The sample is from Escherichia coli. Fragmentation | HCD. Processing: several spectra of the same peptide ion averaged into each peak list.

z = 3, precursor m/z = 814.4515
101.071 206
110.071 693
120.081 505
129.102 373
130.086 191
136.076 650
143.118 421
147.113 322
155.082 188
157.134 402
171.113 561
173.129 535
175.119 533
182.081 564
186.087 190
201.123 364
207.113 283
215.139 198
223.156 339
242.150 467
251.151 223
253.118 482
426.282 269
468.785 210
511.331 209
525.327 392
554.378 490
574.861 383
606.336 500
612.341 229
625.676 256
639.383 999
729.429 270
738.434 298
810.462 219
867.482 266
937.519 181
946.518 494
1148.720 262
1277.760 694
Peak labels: imm. Y = 136.076; GI-CO internal = 143.118; PG internal = 155.082; GI internal = 171.113; y1 = 182.081; GIA internal = 242.150; y2 = 253.118; b4 = 426.282; b9^2+ = 468.785; b10^2+ = 525.327; b5 = 554.378; b11^2+ = 574.861; b12^2+ = 639.383; b14-H2O^2+ = 729.429; b14^2+ = 738.434; b16^2+ = 810.462; b17^2+ = 867.482; b19-H2O^2+ = 937.519; b19^2+ = 946.518; b11 = 1148.720; b12 = 1277.760
Top candidate: RGVLKPGVELVEPTSGNTGIALAY
Assignment confidence: confident, 99%
Calculated monoisotopic mass: 2440.3326 Da
Bonds covered: 12 of 23
Protein match: Cysteine synthase A (cysK, P0ABK5)
Order not shown by the fragments: R1-L4, P6-E9, P13-T14, S15-G16, T18-G19, I20-L22